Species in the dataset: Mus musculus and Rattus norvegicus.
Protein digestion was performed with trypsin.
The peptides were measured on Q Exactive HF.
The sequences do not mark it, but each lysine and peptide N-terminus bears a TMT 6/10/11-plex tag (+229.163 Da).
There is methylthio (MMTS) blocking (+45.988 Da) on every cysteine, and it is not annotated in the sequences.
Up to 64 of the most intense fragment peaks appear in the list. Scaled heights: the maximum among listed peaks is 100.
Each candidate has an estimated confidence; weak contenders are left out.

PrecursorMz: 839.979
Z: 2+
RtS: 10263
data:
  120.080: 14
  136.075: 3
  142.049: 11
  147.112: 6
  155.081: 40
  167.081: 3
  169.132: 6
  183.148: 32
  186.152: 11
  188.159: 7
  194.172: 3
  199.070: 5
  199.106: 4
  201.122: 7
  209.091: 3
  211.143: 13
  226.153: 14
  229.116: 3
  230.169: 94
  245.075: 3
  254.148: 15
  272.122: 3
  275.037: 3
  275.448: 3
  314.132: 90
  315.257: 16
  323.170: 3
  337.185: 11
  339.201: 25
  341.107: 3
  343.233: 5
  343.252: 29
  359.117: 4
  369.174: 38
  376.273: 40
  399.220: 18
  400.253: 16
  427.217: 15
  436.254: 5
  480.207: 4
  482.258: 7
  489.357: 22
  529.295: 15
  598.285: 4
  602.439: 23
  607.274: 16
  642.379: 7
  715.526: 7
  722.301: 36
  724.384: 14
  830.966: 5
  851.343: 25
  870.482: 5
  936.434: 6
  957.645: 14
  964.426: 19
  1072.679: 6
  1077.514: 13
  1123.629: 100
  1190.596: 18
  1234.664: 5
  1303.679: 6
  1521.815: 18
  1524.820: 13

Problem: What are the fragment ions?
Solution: 230.169 whole tag, 376.273 y(1), 722.301 b(4), 343.252 b(1), 851.343 b(5), 602.439 y(3), 489.357 y(2), 964.426 b(6), 1190.596 b(8), 315.257 a(1), 607.274 b(3), 957.645 y(6), 1077.514 b(7), 715.526 y(4), 1303.679 b(9), 1072.679 y(7), 936.434 a(6), 830.966 parent-H2O²⁺

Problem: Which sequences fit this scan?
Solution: ICDDELILIK
Confidence in the match: very strong, 99%

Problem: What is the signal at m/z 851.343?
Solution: The peak at m/z 851.343 comes from b(5), that is, the first 5 residues (ICDDE), charge 1+.

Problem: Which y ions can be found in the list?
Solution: y1, y2, y3, y4, y6 and y7.